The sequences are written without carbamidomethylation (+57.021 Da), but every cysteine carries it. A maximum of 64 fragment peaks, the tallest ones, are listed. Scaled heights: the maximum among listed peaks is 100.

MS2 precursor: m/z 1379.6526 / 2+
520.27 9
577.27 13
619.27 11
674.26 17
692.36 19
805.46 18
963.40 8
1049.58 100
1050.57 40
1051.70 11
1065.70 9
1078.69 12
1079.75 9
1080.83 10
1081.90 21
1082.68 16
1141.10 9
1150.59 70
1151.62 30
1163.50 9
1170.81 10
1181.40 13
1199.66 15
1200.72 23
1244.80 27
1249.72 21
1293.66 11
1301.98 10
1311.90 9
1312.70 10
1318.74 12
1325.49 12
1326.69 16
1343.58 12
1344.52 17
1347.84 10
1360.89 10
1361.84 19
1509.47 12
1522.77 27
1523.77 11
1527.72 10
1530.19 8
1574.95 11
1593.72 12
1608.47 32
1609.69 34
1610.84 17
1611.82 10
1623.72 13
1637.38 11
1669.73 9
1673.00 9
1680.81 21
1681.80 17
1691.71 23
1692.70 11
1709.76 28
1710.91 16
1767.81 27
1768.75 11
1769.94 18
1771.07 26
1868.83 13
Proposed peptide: ATM[+15.9949]VCIPTTSGTGSEVTPFSVVTDER
ID confidence: 99%
Monoisotopic mass: 2757.2837 Da
Precursor mass error: +2.5 ppm
Intensity explained: 51%
Bonds covered: 13 of 25
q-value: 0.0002
Precursor neutral mass: 2757.291 Da
Residues whose order the peaks leave open: A1-V4, C5-I6, P7-T8, G13-E15, P18-F19, S20-V21, T23-R26
Fragment ions: 520.27 (y4), 619.27 (y5), 674.26 (b6-18), 692.36 (b6), 805.46 (y7), 963.40 (a9), 1049.58 (y9), 1050.57 (y9 iso1), 1150.59 (y10), 1151.62 (y10 iso1), 1170.81 (y22^2), 1249.72 (y11), 1293.66 (b13 or y24^2), 1522.77 (y14), 1523.77 (y14 iso1), 1623.72 (y15), 1680.81 (y16), 1681.80 (y16 iso1), 1691.71 (b17-18), 1692.70 (b17-18 iso1), 1709.76 (b17), 1710.91 (b17 iso1), 1767.81 (y17), 1768.75 (y17 iso1), 1868.83 (y18)

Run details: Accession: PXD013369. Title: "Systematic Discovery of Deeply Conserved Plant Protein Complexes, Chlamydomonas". The sample derives from Chlamydomonas reinhardtii. Recorded for this sample: run type: fraction series; strain: UTEX 2337 (cell wall-less); material: whole cells; extract: nuclear extract (CelLytic PN kit); method: size exclusion fractionation (BioSep-SEC-s4000), Orbitrap Fusion; fraction: 14. Digestion was done with trypsin. The fragment scans are low resolution (about ±0.5 m/z).